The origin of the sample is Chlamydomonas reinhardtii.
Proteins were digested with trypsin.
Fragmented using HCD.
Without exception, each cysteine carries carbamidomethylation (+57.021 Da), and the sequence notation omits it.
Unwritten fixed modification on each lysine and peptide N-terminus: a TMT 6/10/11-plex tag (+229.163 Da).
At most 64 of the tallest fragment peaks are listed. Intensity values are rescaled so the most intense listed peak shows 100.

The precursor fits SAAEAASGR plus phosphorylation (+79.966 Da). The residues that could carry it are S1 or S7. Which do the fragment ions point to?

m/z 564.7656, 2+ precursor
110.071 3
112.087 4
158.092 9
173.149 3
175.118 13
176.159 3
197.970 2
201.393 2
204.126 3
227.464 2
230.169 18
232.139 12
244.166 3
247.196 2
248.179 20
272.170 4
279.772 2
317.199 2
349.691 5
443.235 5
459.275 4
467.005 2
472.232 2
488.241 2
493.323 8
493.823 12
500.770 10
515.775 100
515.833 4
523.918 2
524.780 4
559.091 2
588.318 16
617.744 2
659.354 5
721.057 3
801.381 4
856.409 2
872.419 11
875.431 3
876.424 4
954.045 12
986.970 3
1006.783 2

A fit to b3 at 459.275, b4 at 588.318 and b5 at 659.354 is obtained with S7 and not with S1. SAAEAAS(ph)GR, modified at S7.

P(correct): 0.99
What each peak is: 112.09 (R-NH3 immonium), 158.09 (y1-NH3), 175.12 (y1), 230.17 (cleaved tag), 232.14 (y2), 317.20 (b1), 443.24 (y5-H3PO4), 459.28 (b3), 515.78 (precursor-H3PO4++), 588.32 (b4), 659.35 (b5)